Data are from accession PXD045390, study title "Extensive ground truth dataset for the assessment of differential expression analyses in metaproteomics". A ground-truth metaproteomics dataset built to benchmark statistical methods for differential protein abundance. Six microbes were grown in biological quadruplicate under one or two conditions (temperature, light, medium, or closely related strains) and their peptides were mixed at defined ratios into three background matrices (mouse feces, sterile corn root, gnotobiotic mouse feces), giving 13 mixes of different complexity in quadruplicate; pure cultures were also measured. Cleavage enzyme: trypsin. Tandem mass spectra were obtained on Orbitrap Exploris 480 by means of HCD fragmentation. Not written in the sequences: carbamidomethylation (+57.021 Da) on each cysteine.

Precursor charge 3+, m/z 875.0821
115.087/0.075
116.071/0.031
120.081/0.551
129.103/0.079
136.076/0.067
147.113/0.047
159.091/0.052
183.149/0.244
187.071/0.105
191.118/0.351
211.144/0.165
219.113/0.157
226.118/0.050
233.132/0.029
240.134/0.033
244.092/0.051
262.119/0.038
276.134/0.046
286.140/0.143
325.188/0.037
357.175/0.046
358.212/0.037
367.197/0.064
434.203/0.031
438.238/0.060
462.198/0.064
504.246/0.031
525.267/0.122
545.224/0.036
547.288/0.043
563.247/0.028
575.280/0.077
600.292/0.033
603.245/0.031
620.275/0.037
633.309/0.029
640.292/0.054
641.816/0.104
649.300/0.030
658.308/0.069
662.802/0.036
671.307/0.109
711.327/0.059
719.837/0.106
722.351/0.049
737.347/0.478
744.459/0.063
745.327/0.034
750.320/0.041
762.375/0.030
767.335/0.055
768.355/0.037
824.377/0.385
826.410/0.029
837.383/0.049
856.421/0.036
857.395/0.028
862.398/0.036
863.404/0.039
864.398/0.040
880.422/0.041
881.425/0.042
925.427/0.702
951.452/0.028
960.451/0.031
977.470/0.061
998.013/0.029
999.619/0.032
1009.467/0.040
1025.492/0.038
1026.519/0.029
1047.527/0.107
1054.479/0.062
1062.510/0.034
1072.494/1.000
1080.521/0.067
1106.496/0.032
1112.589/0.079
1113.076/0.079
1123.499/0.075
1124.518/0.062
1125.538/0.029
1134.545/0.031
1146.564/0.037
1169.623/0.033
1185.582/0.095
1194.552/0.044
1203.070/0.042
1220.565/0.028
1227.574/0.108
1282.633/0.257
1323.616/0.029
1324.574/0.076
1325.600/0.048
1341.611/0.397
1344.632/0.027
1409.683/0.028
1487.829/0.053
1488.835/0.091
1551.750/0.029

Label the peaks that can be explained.
120.081	F immonium
129.103	y_1-H2O
136.076	Y immonium
147.113	y_1
183.149	int. PL-CO
187.071	int. GE
191.118	a_2
211.144	int. PL
219.113	b_2
244.092	int. GGE
262.119	int. FN
276.134	b_3
286.140	int. TSP
325.188	int. NPL
357.175	int. GGEL
358.212	int. PLF
367.197	y_3
434.203	a_5
438.238	y_4
462.198	b_5
525.267	y_5
547.288	a_6
575.280	b_6
633.309	y_12-NH3++
640.292	y_6
641.816	y_12++
662.802	b_12-NH3++
671.307	b_12++
711.327	b_13-NH3++
719.837	b_13++
722.351	b_7
737.347	y_7
824.377	y_8
837.383	b_8
925.427	y_9
951.452	y_17++
1054.479	y_10-H2O
1072.494	y_10
1185.582	y_11
1194.552	y_22-NH3++
1203.070	y_22++
1227.574	b_11
1282.633	y_12
1324.574	b_12-NH3
1341.611	b_12
1551.750	b_14

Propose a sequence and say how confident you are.
AFGGELFDKDFNPLFTSPDSAGYK (almost certain, 99%)